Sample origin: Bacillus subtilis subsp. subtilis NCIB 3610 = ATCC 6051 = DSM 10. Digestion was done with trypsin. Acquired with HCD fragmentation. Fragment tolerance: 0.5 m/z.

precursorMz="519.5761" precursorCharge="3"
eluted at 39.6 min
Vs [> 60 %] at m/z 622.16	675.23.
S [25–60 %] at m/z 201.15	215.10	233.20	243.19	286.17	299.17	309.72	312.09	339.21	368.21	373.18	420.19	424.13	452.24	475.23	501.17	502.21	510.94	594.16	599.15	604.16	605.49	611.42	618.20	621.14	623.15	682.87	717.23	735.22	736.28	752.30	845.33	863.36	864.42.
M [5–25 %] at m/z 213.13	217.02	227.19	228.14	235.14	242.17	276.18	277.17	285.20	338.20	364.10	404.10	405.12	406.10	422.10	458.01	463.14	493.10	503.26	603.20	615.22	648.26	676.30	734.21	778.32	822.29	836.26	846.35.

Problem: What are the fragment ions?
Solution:
m/z 309.72: y6^2+
m/z 338.20: y7^2+
m/z 404.10: b3-18
m/z 420.19: y4
m/z 422.10: b3
m/z 493.10: b4
m/z 594.16: a5
m/z 604.16: b5-18
m/z 618.20: y6
m/z 622.16: b5
m/z 623.15: b5 isotope
m/z 648.26: b12^2+
m/z 675.23: y7
m/z 676.30: y7 isotope
m/z 717.23: b6-18
m/z 735.22: b6
m/z 736.28: b6 isotope
m/z 822.29: y8

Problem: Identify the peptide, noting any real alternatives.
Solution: EEYAELFGPTTGDK
Chance of being right: 99%
Competing matches: nothing close